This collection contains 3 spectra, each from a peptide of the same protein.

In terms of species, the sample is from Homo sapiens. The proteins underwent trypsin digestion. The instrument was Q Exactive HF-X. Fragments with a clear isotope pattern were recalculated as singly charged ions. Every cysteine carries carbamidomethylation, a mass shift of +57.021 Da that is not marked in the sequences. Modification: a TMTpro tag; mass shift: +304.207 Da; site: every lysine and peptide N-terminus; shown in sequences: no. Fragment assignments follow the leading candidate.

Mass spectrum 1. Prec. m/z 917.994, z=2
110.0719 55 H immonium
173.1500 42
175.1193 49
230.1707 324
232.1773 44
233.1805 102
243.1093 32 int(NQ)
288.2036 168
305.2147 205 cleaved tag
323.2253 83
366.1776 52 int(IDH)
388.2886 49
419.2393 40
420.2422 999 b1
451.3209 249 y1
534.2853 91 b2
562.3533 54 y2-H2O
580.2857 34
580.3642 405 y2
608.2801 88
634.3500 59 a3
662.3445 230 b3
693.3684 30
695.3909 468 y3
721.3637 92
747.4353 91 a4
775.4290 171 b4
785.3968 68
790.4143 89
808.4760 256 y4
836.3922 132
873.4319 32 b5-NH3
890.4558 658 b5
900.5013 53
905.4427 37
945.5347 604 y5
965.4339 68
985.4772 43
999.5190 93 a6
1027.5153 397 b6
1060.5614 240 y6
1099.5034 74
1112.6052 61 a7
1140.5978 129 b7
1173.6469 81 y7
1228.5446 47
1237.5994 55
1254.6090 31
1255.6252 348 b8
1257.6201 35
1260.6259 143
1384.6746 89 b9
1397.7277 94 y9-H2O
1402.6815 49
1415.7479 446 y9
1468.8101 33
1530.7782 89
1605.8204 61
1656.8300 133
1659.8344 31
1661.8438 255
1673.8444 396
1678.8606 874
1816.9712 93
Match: N(+0.98)NQIDHIDEK
Certainty: firm, 99%

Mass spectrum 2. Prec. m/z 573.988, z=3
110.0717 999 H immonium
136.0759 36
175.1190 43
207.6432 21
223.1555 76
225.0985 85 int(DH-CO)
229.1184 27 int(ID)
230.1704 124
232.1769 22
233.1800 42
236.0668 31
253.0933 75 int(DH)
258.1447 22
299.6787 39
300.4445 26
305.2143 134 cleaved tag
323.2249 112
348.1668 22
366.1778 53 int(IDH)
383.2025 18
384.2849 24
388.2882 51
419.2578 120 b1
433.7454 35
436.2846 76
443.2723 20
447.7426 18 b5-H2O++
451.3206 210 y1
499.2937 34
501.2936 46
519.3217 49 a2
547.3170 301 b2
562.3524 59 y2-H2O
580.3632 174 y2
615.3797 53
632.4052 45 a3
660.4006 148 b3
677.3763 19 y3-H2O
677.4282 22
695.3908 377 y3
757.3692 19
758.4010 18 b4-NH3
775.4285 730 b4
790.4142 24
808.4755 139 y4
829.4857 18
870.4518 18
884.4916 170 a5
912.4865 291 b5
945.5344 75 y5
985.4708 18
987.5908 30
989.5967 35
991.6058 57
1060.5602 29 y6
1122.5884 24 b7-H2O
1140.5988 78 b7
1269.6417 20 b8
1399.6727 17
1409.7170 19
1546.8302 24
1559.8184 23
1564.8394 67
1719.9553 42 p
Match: NQIDHIDEK
Certainty: firm, 99%

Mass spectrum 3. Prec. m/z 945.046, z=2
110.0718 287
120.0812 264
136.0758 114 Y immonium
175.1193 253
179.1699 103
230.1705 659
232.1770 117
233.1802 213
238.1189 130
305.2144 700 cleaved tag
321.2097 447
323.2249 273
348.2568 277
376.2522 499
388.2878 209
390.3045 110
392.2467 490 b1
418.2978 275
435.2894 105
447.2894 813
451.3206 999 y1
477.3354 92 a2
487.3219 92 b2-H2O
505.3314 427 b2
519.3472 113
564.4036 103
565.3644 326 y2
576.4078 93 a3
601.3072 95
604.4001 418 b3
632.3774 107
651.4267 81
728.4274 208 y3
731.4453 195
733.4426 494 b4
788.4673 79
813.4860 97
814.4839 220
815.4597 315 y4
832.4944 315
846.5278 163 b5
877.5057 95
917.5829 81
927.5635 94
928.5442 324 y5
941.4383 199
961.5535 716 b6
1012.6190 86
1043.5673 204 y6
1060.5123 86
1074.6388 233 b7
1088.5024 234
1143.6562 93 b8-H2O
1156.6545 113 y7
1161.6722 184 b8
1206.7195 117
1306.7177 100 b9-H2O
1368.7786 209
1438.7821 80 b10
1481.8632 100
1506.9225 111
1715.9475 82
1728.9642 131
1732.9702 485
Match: SLVELDLSYNK
Certainty: firm, 99%

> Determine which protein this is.
Lumican (LUM, P51884).

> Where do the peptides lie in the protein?
NNQIDHIDEK (75-84), NQIDHIDEK (76-84), SLVELDLSYNK (255-265).

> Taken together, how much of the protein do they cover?
Sequence coverage: 21/338 residues, 6%.